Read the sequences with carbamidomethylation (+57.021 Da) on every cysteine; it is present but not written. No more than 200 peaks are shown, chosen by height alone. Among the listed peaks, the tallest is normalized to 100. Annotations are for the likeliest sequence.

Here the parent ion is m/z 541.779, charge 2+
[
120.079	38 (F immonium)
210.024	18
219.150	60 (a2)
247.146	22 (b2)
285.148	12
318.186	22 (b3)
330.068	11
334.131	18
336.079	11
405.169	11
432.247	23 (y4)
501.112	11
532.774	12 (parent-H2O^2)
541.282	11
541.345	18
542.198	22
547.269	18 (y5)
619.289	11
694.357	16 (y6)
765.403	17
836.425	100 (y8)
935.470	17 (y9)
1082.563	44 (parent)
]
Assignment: FVAAFDVDAK (99%)
Molecular formula: C51H75N11O15
Calculated mass: 1081.5444 Da
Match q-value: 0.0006
Observed mass: 1081.543 Da

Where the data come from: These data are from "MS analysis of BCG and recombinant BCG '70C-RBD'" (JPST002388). The study checks expression of a recombinant fusion protein (MPB70 C-terminal region with the SARS-CoV-2 spike receptor-binding domain) in Mycobacterium bovis BCG. Culture filtrate and cell lysate of parental BCG and recombinant BCG 70C-RBD were separated by SDS-PAGE, and bands near 40 and 60 kDa were analysed by LC-MS/MS. The proteins underwent trypsin digestion. The experiment used TripleTOF 5600 as its mass spectrometer.